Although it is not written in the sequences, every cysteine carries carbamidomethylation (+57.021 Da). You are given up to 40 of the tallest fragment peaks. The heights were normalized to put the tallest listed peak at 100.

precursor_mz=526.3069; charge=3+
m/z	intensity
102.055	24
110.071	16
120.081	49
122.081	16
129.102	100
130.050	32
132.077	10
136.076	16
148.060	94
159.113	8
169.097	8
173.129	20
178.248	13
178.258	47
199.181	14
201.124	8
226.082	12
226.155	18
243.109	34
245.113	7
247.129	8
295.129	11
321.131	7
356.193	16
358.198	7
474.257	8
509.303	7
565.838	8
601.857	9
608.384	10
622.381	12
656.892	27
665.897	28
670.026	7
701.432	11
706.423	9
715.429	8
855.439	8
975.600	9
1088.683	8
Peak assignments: 102.06 [immonium E]; 130.05 [y1-H2O+]; 136.08 [immonium Y]; 148.06 [y1+]; 173.13 [internal LS-CO]; 201.12 [internal LS]; 226.08 [b2-NH3+]; 243.11 [b2+]; 247.13 [y2+]; 356.19 [b3+]; 565.84 [b9++]; 622.38 [b10++]; 656.89 [b11-H2O++]; 665.90 [b11++]; 706.42 [b12-H2O++]; 715.43 [b12++]
Proposed sequence: NQLKYLTRLLSVE
How sure: near certain, 99%
Molecular formula: C71H121N19O21; Monoisotopic mass: 1575.8984 Da; Matched intensity: 46%; Bond coverage: 6 of 12; Protein match: Unconventional myosin-Ic (MYO1C, O00159); Taxon: Homo sapiens; Residues whose order the peaks leave open: N1-Q2, K4-L9

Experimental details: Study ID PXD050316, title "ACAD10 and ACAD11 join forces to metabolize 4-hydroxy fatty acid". The sample originates from Homo sapiens. Sample details: material: cell lysate affinity pull-down; extract: anti-HA pull-down. Proteins were subjected to digestion with Glu-C. The instrument was Orbitrap Fusion Lumos, and the fragmentation method was HCD.